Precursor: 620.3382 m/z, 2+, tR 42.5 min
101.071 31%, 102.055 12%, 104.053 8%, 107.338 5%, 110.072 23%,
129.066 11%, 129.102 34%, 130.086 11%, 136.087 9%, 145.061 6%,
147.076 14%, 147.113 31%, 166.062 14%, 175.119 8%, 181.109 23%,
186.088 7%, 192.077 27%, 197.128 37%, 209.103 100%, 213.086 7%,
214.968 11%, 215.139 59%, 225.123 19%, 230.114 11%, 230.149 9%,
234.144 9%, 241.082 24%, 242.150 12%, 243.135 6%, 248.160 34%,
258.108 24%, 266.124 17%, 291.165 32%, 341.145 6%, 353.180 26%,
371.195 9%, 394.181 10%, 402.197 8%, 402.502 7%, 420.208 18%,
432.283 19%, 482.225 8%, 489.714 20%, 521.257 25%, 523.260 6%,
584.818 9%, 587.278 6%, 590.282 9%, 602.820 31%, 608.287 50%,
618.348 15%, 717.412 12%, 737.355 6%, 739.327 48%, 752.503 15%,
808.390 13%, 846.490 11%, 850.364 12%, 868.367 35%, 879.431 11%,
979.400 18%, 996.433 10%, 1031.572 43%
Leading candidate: no reliable match
Neutral mass: 1238.662 Da

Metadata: Sample: Sus scrofa domesticus. Protease: trypsin. Acquisition: HCD on Q Exactive HF.